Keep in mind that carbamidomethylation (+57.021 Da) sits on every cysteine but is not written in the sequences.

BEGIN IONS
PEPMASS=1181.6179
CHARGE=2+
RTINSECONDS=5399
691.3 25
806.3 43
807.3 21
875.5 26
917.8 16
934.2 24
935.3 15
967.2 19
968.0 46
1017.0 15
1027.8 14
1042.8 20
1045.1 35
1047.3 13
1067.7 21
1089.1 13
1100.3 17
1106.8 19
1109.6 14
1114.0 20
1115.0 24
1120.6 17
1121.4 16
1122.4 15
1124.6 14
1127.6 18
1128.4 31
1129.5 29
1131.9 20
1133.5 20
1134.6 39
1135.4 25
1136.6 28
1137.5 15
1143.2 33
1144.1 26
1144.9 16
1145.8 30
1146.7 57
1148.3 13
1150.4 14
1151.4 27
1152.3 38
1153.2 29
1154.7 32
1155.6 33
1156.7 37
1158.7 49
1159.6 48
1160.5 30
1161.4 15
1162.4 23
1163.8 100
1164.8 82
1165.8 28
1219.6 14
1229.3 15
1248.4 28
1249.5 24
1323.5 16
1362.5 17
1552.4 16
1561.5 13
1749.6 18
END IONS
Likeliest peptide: IDLSPFQSLINSLQN(+0.98)TASSVAR
P(correct): 75%
Alternatives: -
Assigned peaks:
mz,ion
691.3,y7
806.3,y8
807.3,y8 M+1
934.2,y9
935.3,y9 M+1
1047.3,y10
1067.7,y20^2
1134.6,y11
1135.4,y11 M+1
1248.4,y12
1249.5,y12 M+1

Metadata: Enzyme: trypsin. The technique used to fragment the peptides was CID. Fragment masses are of low resolution, good to about 0.5 m/z.